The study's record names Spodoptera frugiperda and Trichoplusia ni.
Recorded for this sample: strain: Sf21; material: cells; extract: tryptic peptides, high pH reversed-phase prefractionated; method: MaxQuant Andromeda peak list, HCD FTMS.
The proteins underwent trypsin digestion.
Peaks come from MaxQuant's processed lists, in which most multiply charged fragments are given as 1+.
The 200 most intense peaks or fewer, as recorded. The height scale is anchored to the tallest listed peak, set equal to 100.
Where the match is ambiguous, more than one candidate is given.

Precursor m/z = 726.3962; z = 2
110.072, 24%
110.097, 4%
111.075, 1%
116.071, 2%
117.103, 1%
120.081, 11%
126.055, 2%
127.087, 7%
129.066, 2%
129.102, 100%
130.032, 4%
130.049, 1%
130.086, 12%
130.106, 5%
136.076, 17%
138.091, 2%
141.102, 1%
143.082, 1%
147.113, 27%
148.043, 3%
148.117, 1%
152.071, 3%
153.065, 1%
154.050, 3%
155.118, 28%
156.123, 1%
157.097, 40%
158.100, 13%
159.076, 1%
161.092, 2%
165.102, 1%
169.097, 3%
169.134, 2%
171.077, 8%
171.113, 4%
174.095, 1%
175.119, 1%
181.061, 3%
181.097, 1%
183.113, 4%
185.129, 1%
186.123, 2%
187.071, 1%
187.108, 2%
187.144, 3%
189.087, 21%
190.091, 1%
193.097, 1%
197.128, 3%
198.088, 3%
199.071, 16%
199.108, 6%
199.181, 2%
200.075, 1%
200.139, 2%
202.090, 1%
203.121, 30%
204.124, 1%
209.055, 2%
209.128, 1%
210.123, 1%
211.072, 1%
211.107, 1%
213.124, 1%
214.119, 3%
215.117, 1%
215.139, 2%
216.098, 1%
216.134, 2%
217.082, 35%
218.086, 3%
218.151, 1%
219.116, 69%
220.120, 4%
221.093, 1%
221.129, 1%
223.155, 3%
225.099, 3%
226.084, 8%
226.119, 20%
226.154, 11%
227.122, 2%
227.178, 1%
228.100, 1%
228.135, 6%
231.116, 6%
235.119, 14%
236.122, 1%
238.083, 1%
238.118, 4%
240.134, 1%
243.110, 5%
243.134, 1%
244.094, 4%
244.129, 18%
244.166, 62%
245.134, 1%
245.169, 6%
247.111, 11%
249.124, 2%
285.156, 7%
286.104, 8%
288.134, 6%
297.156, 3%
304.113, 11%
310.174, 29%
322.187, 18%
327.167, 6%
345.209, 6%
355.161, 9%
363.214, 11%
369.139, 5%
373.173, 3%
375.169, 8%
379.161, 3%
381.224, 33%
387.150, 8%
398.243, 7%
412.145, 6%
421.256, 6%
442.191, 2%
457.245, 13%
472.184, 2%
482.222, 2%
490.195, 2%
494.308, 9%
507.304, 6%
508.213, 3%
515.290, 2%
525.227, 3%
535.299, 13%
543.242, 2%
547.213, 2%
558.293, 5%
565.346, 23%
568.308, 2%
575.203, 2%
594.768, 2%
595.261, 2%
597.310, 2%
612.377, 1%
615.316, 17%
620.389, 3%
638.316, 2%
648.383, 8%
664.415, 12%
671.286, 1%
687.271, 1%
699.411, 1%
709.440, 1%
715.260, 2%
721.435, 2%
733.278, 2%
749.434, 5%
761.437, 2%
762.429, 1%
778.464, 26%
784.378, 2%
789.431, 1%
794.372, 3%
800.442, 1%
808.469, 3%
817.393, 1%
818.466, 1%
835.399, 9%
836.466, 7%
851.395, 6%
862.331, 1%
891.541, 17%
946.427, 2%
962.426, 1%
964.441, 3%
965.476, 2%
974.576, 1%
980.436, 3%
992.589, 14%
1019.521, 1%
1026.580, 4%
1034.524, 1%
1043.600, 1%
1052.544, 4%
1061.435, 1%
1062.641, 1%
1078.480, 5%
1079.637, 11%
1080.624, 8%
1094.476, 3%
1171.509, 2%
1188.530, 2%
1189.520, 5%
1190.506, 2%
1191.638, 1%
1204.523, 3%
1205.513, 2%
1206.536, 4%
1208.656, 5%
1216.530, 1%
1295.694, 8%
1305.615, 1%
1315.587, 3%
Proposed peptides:
- GVSESTLNVALHPK: 99%
Modified residues: none | Formula: C63H106N18O21 | Share of listed intensity explained: 53% | Order taken from the database: G1-V2
Fragment ions: imm. H (110.072), imm. H iso1 (111.075), a2 (129.102), y1-NH3 (130.086), y1 (147.113), y1 iso1 (148.117), b2 (157.097), internal ST-CO (161.092), internal VS-H2O (169.097), internal ST-H2O (171.077), internal VA (171.113), internal AL (185.129), internal NV-CO (186.123), internal VS (187.108), internal TL-CO (187.144), internal ST (189.087), internal ST iso1 (190.091), internal TL-H2O (197.128), internal SE-H2O (199.071), internal SE-H2O iso1 (200.075), internal LN-CO (200.139), internal NV (214.119), internal TL (215.139), a3 (216.134), internal SE (217.082), internal SE iso1 (218.086), b3-H2O (226.119), y2-H2O (226.154), b3-H2O iso1 (227.122), internal LN (228.135), internal HP (235.119), internal HP iso1 (236.122), b3 (244.129), y2 (244.166), b3 iso1 (245.134), y2 iso1 (245.169), internal NVA (285.156), internal SES-H2O (286.104), internal SES (304.113), internal ALH (322.187), b4-H2O (355.161), y3-H2O (363.214), b4 (373.173), y3 (381.224), internal LNVA (398.243), internal VALH (421.256), b5-H2O (442.191), y4 (494.308), b6-H2O (543.242), y5 (565.346), y6 (664.415), y7-NH3 (761.437), y7 (778.464), y8 (891.541), y9-H2O (974.576), y9 (992.589), y11-NH3 (1191.638), y11 (1208.656), y12 (1295.694)